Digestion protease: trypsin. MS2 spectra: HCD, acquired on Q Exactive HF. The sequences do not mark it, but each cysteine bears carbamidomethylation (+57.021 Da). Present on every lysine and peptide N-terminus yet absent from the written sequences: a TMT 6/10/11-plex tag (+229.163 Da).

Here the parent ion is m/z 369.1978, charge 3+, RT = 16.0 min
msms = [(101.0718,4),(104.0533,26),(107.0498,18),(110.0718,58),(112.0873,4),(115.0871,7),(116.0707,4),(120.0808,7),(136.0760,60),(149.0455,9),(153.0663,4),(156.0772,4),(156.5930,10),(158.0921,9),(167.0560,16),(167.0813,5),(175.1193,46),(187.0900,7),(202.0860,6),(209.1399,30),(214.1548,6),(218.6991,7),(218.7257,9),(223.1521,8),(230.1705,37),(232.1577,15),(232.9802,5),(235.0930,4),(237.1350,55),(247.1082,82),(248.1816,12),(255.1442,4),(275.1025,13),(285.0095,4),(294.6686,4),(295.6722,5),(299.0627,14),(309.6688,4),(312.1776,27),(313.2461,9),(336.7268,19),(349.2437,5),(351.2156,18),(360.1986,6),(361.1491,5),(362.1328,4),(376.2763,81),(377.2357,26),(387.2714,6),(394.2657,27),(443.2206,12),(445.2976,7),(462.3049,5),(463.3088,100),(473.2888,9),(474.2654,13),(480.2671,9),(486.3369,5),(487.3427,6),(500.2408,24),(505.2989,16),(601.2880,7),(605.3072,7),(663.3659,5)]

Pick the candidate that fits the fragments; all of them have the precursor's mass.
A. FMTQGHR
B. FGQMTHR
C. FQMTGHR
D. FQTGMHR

D, that is, FQTGMHR. Match counts for b and y ions: 4 for A, 4 for B, 6 for C and 9 for D.

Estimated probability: 99%
Fragment annotation:
imm(Q) 101.0718
imm(M) 104.0533
imm(H) 110.0718
imm(R-17) 112.0873
imm(F) 120.0808
y2^2 156.5930
y1-17 158.0921
y1 175.1193
cleaved tag 230.1705
y2 312.1776
a1 349.2437
b1 377.2357
y3 443.2206
y4 500.2408
b2 505.2989
y5 601.2880
b4 663.3659